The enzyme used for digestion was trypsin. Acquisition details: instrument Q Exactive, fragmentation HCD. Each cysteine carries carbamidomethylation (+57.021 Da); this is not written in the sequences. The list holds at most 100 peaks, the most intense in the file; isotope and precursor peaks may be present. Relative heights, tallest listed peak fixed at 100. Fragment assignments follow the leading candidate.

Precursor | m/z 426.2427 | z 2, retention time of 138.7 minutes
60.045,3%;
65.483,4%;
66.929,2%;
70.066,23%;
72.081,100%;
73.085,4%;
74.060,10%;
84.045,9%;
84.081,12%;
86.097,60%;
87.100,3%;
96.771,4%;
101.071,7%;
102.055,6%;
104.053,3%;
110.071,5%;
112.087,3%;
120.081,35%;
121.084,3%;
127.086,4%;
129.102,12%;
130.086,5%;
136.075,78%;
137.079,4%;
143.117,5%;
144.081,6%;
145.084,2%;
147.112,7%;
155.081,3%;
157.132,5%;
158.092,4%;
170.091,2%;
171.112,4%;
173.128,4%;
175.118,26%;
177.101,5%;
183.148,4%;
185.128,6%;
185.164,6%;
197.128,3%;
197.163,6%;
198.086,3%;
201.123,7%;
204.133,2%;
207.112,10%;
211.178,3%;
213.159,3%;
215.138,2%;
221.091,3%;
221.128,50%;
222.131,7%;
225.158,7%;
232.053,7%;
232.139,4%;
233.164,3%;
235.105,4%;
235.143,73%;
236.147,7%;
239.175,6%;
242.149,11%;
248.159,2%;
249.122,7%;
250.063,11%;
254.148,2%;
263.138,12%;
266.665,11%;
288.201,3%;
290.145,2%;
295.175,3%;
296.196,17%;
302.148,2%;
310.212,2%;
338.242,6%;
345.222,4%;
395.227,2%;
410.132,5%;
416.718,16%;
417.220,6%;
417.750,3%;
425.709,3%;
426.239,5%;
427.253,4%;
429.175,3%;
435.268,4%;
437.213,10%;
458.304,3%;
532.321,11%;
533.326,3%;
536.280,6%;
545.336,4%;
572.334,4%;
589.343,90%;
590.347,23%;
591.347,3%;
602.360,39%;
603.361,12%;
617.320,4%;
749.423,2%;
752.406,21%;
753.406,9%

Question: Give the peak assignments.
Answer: y1 +R 175.118; y2 +L 288.201; y3 +F 435.268; y4 +P 532.321; y4^2 266.665; y5 +G 589.343; y5^2 295.175; y6 +Y 752.406; b2 +VY 263.138; y1-NH3 158.092; b3-H2O 302.148; a2 235.143; prec^2 426.239; internal GP-CO 127.086; internal GP 155.081; internal YG 221.091; imm(P) 70.066; imm(V) 72.081; imm(L/I) 86.097; imm(R-NH3) 112.087; imm(F) 120.081; imm(Y) 136.075; imm(V) iso1 73.085; imm(L/I) iso1 87.100; imm(F) iso1 121.084; imm(Y) iso1 137.079; a2 iso1 236.147; y4 iso1 533.326; y5 iso1 590.347; y5 iso2 591.347; y6 iso1 753.406

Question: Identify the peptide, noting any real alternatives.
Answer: {"VYGPFLR": "firm"}
Likely co-fragmented peptide: TFGSLLGR (2+, m/z 425.74): y2 232.139; b2 249.122; y3 345.222; y4 458.304; y5 545.336; y6 602.360; y7 749.423